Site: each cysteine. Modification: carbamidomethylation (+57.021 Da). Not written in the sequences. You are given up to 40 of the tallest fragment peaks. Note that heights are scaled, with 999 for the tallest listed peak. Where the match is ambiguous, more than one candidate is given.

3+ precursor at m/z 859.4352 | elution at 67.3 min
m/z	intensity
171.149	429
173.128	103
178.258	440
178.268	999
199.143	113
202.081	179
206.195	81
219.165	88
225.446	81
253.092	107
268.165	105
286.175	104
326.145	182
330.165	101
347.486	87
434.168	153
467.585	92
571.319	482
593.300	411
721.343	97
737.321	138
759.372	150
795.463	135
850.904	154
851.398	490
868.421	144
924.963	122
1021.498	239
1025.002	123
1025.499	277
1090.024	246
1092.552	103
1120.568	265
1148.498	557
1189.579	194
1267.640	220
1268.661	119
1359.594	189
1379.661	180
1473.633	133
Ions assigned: 1379.661: y13, 868.421: y16++ +QDI, 924.963: y17++ +L, 1025.002: y19++ +AE, 1189.579: y22++ +SLE, 199.143: b2 +VV, 286.175: b3 +S, 268.165: b3-H2O, 1267.640: b12-NH3, 171.149: a2, 330.165: int(SLE), 1025.499: y19++ 13C
Interpretation: VVSLEAELQDISSQESKDEASLAK
How sure: 90%
Mods: none | Formula: C108H182N28O44 | Calculated mass: 2575.2865 Da | Error: -1.0 ppm | Matched intensity: 25% | Bonds covered: 6 of 23 | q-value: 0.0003 | Source protein: Unconventional myosin-XVIIIa (MYO18A, A0A8I5N1P0) | Location: 1484-1507 | Residues the ladder does not order: L4-E5, A6-E7, Q9-I11, S12-K24

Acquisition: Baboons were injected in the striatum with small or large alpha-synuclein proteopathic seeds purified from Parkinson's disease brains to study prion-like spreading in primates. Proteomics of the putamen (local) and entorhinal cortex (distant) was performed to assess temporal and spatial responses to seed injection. Putamen and entorhinal cortex patches lysed in RIPA; 5 µg protein short SDS-PAGE, in-gel trypsin digestion, peptide extraction; label-free LC-MS/MS on Orbitrap Fusion Lumos. The digest was prepared with trypsin. Spectra were acquired by HCD fragmentation; the instrument was Orbitrap Fusion Lumos.